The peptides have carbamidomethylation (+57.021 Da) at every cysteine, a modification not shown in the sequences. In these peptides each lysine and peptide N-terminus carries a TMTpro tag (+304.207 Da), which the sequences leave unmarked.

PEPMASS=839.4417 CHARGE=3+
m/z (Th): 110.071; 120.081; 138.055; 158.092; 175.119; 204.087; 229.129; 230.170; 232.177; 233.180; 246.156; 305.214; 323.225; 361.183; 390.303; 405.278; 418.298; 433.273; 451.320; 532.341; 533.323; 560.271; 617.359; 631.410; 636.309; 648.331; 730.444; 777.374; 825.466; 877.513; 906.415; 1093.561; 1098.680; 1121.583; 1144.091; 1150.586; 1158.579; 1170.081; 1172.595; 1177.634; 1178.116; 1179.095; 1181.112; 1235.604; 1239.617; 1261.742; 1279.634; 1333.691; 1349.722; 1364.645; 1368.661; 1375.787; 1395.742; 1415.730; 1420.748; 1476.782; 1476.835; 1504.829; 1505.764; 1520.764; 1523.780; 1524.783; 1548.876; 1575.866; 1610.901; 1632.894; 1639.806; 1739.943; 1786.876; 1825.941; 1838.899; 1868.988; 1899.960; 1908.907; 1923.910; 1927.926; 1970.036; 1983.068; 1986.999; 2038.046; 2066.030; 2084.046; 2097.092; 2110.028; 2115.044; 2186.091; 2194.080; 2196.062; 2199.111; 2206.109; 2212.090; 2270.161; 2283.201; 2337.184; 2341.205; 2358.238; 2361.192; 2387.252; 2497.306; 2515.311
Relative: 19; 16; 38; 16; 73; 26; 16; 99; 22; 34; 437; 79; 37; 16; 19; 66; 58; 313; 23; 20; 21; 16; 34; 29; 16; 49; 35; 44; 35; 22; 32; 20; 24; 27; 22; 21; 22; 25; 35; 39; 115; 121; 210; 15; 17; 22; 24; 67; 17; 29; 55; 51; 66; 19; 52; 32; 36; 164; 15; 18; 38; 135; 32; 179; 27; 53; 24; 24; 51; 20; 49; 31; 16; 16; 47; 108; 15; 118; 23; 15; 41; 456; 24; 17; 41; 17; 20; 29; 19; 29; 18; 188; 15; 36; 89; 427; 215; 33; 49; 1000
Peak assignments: 120.08 = imm. F, 158.09 = y1-NH3, 175.12 = y1, 229.13 = y2-NH3, 246.16 = y2, 305.21 = cleaved tag, 361.18 = y3, 405.28 = a1, 433.27 = b1, 560.27 = PSLFD internal, 617.36 = b3, 648.33 = y6, 730.44 = b4, 777.37 = y7, 877.51 = b5, 906.42 = y8, 1121.58 = b7, 1395.74 = y10, 1524.78 = y11, 1610.90 = b9, 1639.81 = y12, 1739.94 = b10, 1786.88 = y13, 1868.99 = b11, 1899.96 = y14, 1970.04 = b12, 1987.00 = y15, 2066.03 = y16-H2O, 2084.05 = y16
Plausible peptides:
1. QPSLFDEGKEETSVDAR (confidence 0.99)
Mods: only the fixed ones; Calculated mass: 2515.3051 Da; Mass error: -0.7 ppm; Bonds covered: 14 of 16; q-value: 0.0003; Protein's organism: Rattus norvegicus; Order taken from the database: G8-K9, S13-V14

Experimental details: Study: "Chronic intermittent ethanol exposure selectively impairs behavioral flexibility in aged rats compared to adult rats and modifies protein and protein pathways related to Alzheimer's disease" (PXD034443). The specimen is from Rattus norvegicus. Protein cleavage by trypsin. Data were collected on Q Exactive HF.